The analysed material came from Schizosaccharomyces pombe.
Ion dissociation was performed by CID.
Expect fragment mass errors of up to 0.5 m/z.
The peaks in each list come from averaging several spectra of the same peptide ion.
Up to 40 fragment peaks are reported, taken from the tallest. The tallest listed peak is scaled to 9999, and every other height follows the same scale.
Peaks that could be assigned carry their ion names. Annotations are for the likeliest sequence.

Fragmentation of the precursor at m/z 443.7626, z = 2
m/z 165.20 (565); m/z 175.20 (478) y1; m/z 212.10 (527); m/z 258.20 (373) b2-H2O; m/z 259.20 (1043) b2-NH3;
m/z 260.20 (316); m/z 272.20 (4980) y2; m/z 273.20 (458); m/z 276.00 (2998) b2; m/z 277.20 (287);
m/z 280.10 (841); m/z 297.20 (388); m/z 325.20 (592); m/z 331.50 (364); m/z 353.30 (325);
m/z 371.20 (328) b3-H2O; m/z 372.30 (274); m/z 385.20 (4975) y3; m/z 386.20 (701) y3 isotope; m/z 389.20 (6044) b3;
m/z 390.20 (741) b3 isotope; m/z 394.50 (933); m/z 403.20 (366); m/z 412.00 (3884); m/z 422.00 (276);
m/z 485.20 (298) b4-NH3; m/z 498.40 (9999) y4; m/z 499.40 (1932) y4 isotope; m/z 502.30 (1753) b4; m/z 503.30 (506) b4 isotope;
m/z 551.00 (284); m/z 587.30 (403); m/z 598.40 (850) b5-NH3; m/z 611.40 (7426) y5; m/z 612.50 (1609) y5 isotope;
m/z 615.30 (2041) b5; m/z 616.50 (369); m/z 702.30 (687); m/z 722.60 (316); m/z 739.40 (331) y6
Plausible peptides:
1. M[+15.9949]QILLPR: very high
Share of listed intensity explained: 80%; Bonds covered: 6 of 6; Order not shown by the fragments: none